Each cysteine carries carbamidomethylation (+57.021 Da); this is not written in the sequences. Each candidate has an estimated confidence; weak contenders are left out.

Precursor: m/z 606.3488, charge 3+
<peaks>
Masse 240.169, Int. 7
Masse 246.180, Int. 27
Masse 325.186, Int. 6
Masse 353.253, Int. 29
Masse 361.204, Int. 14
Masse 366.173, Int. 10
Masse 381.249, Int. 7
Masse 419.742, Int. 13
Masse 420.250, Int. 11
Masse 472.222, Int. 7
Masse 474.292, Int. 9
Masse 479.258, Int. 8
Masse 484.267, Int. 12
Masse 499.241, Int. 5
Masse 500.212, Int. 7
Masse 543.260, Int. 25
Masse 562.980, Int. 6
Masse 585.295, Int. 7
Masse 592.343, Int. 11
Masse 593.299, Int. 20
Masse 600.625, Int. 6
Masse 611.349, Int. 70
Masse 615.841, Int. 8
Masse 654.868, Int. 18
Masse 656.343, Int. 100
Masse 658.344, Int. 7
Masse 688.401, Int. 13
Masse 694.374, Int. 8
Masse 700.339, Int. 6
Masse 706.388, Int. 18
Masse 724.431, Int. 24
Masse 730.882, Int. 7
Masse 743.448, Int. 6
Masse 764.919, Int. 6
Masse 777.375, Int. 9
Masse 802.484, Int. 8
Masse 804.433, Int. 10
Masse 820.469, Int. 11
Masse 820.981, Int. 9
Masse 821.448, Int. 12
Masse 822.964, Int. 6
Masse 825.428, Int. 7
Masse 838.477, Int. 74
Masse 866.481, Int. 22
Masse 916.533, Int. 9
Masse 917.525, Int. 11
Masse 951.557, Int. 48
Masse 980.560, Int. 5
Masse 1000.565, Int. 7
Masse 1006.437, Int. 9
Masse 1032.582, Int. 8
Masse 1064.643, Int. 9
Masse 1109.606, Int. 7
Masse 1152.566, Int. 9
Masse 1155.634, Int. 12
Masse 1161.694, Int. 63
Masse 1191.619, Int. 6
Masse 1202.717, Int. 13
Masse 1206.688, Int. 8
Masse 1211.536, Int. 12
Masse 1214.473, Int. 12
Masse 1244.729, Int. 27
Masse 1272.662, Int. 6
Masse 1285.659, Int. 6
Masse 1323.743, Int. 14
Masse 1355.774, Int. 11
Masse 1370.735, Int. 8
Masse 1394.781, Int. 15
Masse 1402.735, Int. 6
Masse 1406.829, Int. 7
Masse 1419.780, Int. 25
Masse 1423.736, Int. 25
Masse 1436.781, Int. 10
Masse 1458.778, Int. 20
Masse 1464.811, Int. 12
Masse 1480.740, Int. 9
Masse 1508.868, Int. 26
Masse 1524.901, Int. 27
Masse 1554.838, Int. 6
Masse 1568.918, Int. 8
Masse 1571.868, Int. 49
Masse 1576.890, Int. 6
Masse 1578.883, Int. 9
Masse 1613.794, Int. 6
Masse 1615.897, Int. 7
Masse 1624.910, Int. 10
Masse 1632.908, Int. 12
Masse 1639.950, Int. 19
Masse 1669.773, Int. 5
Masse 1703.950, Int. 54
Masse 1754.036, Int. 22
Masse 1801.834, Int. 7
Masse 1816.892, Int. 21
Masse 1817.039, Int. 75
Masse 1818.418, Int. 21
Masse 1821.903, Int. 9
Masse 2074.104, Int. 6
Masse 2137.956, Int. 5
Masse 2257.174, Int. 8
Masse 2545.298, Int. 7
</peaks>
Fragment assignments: [(246.180, "y2+ +VK"), (361.204, "y3+ +D"), (474.292, "y4+ +L"), (611.349, "y5+ +H"), (724.431, "y6+ +L"), (838.477, "y7+ +N"), (419.742, "y7++"), (951.557, "y8+ +L"), (1064.643, "y9+ +L"), (1161.694, "y10+ +P"), (654.868, "y11++ +M[+15.9949]"), (1436.781, "y12+ +Q"), (1632.908, "y14+ +T[-18.0106]L"), (1703.950, "y15+ +A"), (381.249, "b4+"), (656.343, "b6+ +QM[+15.9949]"), (866.481, "b8+ +PL"), (1206.688, "b11+ +LNL"), (1571.868, "b14+ +HLD"), (820.469, "y7-H2O+"), (821.448, "y7-NH3+"), (1244.729, "y11-CH4SO+"), (1568.918, "y14-CH4SO+"), (1615.897, "y14-NH3+"), (1639.950, "y15-CH4SO+"), (592.343, "b6-CH4SO+"), (802.484, "b8-CH4SO+"), (1554.838, "b14-NH3+"), (240.169, "a3+"), (353.253, "a4+"), (1817.039, "precursor+"), (325.186, "internal T[-18.0106]LQ"), (472.222, "internal T[-18.0106]LQM[+15.9949]"), (479.258, "internal LHLD")]
Top hit: IAT[-18.0106]LQM[+15.9949]PLLNLHLDVK (highly likely, 85%); or something else (less likely, 15%)
Mods: dehydration on T3 and oxidation on M6; Calculated mass: 1816.0281 Da; Precursor error: -1.9 ppm; Bond coverage: 13 of 15; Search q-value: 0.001; From protein: COMM domain-containing protein 8 (Commd8, Q9CZG3); Location: 133-148; Species: Mus musculus; Observed mass: 1816.025 Da

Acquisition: The sample comes from Mus musculus. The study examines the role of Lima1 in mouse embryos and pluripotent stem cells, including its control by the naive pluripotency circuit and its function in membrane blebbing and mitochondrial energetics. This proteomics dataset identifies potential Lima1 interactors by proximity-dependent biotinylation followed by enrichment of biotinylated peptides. Sample conditions: treatment: proximity-dependent biotinylation of Lima1 interactors; extract: anti-biotin antibody enrichment of biotinylated peptides. Cleavage enzyme: trypsin. Instrument of acquisition: timsTOF Pro. Fragment peaks have been charge-reduced to 1+ wherever their charge could be determined.